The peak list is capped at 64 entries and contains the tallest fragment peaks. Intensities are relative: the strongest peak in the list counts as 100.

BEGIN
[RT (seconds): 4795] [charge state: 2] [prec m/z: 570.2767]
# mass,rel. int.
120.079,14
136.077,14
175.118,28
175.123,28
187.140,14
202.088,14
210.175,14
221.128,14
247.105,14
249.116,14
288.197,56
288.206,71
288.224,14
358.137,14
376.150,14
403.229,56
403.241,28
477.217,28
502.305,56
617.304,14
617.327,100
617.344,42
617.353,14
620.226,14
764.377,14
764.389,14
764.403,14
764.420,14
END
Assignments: y1 +R (175.118), y2 +L (288.206), y3 +D (403.229), y4 +V (502.305), y5 +D (617.327), y6 +F (764.389), b3 +[Gln->pyro-Glu]-QYT (376.150), b3-18 (358.137), b5-18 (620.226), a2 (247.105), Imm-F (120.079), Imm-Y (136.077)
Best match: [Gln->pyro-Glu]-QYTFDVDLR (high, 99%)
Modified residues: cyclisation to pyroglutamate on the N-terminus | Error: +8.2 ppm | Bond coverage: 6 of 8 | Protein match: Large ribosomal subunit protein uL23c (rpl23, Q8HTL3) | Protein positions: 23-31 | Organism: Chlamydomonas reinhardtii | Order not shown by the fragments: Q1-T3

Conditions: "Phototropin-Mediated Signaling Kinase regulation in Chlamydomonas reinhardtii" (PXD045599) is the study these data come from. The analysed material came from Chlamydomonas reinhardtii. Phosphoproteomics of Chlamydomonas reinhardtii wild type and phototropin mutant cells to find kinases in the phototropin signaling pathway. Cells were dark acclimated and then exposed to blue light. Protein cleavage by trypsin. Spectra from TripleTOF 5600.